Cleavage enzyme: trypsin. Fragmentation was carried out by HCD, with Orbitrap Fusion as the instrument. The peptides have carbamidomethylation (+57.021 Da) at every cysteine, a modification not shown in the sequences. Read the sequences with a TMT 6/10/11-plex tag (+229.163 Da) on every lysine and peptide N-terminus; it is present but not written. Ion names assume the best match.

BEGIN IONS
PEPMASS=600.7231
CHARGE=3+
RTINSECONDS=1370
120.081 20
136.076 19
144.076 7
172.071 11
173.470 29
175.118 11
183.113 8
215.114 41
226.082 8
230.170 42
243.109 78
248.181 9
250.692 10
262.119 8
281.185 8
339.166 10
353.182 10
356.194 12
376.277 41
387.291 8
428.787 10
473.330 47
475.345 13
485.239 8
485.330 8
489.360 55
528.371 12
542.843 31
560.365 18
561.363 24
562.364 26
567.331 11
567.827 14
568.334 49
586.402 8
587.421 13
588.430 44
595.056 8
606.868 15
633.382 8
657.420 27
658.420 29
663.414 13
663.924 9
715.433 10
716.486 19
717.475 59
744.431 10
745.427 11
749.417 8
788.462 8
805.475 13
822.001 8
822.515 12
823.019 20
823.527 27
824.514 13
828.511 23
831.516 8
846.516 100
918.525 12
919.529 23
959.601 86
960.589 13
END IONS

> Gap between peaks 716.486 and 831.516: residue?
gap=115.030; residue=aspartate (D); residue mass=115.027

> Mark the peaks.
230.170 [intact tag] | 376.277 [y1] | 428.787 [b4²⁺] | 475.345 [y2] | 485.330 [b5²⁺] | 542.843 [b6²⁺] | 587.421 [b1] | 588.430 [y3] | 595.056 [parent-NH3³⁺] | 606.868 [b8²⁺] | 663.414 [b9²⁺] | 716.486 [y5] | 831.516 [y6]

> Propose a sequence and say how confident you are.
KPTALDGALVK [secure]

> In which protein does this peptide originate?
Flagellar radial spoke protein 1 (RSP1, Q27YU0), residues 52 to 62.

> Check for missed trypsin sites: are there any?
Zero.

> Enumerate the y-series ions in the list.
y1, y2, y3, y5 and y6.

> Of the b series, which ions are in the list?
b1, b4, b5, b6, b8 and b9.